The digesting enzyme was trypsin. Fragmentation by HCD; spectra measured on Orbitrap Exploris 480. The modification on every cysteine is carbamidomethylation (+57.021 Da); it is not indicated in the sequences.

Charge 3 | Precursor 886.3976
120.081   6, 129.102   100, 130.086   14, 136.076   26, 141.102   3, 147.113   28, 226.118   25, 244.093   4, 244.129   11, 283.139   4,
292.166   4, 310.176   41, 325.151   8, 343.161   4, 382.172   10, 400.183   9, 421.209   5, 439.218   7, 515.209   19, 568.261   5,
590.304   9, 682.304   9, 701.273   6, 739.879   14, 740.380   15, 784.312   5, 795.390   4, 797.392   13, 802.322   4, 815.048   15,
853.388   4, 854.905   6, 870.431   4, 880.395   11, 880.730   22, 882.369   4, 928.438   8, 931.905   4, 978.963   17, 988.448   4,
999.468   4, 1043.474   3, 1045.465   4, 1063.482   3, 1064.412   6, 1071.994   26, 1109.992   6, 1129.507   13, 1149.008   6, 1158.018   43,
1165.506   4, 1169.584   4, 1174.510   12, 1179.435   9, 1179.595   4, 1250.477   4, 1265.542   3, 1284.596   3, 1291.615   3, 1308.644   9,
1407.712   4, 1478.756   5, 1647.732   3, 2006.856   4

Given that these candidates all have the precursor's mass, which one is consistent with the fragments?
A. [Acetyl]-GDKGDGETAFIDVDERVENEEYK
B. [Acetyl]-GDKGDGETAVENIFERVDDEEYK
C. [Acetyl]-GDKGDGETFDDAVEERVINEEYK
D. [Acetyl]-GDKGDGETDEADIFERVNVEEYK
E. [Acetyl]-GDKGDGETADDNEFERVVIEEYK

Answer C: [Acetyl]-GDKGDGETFDDAVEERVINEEYK. Tally of matched b and y ions: 20 for A, 18 for B, 34 for C, 18 for D and 18 for E.

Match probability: 99%
Ions assigned: 129.102 (y1-H2O+), 1158.018 (y20++), 310.176 (y2+), 147.113 (y1+), 1071.994 (y18++), 136.076 (Y immonium), 880.730 (p-NH3+++), 515.209 (b5+), 978.963 (y16++), 740.380 (y12++ M+1), 815.048 (y21+++), 739.879 (y12++), 130.086 (y1-NH3+), 797.392 (y13++), 1129.507 (y19++), 1174.510 (b21++), 244.129 (DK internal), 880.395 (p-H2O+++), 382.172 (b4-H2O+), 1308.644 (y10+), 590.304 (y9++), 682.304 (y5+), 400.183 (b4+), 1179.435 (b11+), 928.438 (y15++), 325.151 (b3-H2O+), 439.218 (y3+), 1109.992 (b20++), 1149.008 (y20-H2O++), 701.273 (b7+), 120.081 (F immonium), 1064.412 (b10+), 854.905 (y14++), 784.312 (b8-H2O+), 1478.756 (y12+), 421.209 (y3-H2O+), 568.261 (y4+), 1045.465 (b19++), 802.322 (b8+), 1179.595 (y9+), 343.161 (b3+), 988.448 (b18++), 795.390 (y6+), 1407.712 (y11+), 1250.477 (b12+), 882.369 (b16++), 1165.506 (b21-H2O++), 853.388 (y22+++), 244.093 (NE internal), 931.905 (b17++), 292.166 (y2-H2O+), 1291.615 (y10-NH3+), 1063.482 (y18-NH3++), 1043.474 (y17++)